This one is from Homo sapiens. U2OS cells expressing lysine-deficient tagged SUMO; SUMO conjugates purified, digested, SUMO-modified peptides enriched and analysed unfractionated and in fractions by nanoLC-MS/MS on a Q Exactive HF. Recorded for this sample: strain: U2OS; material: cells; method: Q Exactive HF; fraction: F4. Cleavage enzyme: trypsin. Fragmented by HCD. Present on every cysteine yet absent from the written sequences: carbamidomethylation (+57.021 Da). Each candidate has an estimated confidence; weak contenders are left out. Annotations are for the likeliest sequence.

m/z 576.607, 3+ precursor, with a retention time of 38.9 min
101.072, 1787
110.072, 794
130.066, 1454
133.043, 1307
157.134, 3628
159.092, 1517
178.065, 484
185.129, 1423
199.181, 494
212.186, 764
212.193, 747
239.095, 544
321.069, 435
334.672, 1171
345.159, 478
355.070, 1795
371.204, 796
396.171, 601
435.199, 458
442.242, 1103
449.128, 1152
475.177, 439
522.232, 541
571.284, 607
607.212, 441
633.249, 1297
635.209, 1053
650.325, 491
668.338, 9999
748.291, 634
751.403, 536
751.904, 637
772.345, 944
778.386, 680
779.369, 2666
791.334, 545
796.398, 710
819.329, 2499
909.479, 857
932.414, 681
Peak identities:
371.204: y3
442.242: y4
571.284: y5
668.338: y6
334.672: y6^2
796.398: y7
909.479: y8
772.345: y12^2
185.129: b2
345.159: b3
633.249: b5
819.329: b6
932.414: b7
650.325: y6-18
778.386: y7-18
779.369: y7-17
157.134: a2
791.334: a6
321.069: int. CC
435.199: int. PEAH
449.128: int. CCQ
475.177: int. CQW
522.232: int. PEAHS
635.209: int. CCQW
101.072: immonium Q
110.072: immonium H
133.043: immonium C(cam)
159.092: immonium W
Candidate peptides: {"ALCCQWLQPEAHSK": "99%"}
Modifications: only the fixed ones | Chemical formula: C74H114N22O22S2 | Calculated mass: 1726.7919 Da | Intensity explained: 81% | Bonds covered: 9 of 13 | Organism: Homo sapiens